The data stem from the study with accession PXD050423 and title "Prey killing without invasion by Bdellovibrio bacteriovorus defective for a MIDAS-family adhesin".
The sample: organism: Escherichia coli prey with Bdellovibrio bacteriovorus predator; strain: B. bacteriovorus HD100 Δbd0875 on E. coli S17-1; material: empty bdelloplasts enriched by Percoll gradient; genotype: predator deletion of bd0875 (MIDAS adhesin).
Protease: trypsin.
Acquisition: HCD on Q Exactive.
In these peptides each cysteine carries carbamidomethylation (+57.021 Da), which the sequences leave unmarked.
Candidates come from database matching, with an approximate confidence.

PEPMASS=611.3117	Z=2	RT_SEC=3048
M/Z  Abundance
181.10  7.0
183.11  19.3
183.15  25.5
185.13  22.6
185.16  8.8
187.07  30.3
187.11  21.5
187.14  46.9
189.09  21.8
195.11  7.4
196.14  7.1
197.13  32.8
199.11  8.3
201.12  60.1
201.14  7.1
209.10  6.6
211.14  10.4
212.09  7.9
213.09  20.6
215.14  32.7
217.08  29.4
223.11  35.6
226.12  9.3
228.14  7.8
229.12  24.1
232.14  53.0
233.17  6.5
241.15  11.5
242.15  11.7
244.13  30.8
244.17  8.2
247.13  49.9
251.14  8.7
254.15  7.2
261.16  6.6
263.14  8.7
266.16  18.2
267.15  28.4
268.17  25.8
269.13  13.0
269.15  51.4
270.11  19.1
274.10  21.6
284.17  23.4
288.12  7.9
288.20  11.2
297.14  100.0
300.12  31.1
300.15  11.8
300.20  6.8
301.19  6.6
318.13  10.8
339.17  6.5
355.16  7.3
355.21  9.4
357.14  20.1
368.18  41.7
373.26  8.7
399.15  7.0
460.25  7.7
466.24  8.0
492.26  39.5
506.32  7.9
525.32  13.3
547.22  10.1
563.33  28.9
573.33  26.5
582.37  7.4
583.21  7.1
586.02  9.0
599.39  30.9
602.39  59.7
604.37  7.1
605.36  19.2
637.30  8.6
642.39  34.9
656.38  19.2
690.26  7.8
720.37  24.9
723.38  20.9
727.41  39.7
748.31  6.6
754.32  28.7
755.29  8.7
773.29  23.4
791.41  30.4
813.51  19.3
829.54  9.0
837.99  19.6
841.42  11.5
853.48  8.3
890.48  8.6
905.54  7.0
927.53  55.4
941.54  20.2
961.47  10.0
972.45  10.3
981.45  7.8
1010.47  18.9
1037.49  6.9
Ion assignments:
189.09 → a2
217.08 → b2
232.14 → y2
300.12 → b3-H2O
318.13 → b3
460.25 → y4
573.33 → y5
720.37 → y6
727.41 → y7-CH4SO
791.41 → y7
941.54 → y9-CH4SO
Possible sequences:
#1 SETLAM[+15.9949]IIDGR (strong)
Chemical formula: C50H88N14O19S; Precursor mass error: +1.4 ppm; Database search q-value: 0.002; Order not fixed by the main ion series: S1-E2, I8-D9, G10-R11